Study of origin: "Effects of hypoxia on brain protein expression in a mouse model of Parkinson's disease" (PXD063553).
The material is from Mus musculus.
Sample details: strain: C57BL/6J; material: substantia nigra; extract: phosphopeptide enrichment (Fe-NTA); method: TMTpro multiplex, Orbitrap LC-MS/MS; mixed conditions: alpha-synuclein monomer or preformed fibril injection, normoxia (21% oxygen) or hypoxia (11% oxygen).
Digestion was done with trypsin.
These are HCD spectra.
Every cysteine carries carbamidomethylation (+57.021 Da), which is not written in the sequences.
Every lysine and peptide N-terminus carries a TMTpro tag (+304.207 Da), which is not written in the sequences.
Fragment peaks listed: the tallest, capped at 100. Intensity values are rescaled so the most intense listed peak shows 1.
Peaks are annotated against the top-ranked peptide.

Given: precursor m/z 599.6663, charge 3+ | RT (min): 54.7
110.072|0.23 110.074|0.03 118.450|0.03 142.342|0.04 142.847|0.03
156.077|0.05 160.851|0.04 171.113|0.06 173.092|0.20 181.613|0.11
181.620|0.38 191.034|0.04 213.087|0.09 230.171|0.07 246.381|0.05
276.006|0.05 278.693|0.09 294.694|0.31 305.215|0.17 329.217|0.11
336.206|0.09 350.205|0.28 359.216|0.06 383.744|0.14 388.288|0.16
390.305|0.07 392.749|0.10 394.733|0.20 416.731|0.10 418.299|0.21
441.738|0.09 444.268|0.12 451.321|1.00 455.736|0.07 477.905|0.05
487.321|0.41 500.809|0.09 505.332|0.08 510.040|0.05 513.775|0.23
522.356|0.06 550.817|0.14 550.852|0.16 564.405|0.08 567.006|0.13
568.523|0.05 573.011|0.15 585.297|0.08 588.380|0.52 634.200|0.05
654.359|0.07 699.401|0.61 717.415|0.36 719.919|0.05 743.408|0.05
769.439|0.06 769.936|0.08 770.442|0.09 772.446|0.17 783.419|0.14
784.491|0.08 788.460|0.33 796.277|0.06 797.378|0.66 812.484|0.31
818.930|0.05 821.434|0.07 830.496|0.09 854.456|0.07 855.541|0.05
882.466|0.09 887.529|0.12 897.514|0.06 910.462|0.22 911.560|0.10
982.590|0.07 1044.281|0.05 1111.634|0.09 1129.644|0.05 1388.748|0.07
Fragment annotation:
ion	m/z
y1 +K	451.321
y2 +H	588.380
y2^2	294.694
y3^2 +E	359.216
y4 +A	788.460
y4^2	394.733
y5 +V	887.529
y5^2	444.268
y6^2 +I	500.809
b1 +L	418.299
b2 +S(ph)	585.297
b4 +PD	797.378
b5 +I	910.462
y4-H2O	770.442
b2-H3PO4	487.321
b4-H3PO4	699.401
b5-H3PO4	812.484
b6-H3PO4	911.560
b7-H3PO4	982.590
b8-H3PO4	1111.634
a1	390.305
a3	654.359
a5	882.466
p-H3PO4^3	567.006
internal-VA	171.113
internal-PD	213.087
Imm-H	110.072
whole tag	305.215
Ranking:
1. LS(ph)PDIVAEHK, very strong
Calculated mass: 1795.9730 Da | Precursor error: +2.2 ppm | From protein: NAD(P)H dehydrogenase [quinone] 1 (Nqo1, Q64669) | Species: Mus musculus | Measured neutral mass: 1795.977 Da | Residues the ladder does not order: P3-D4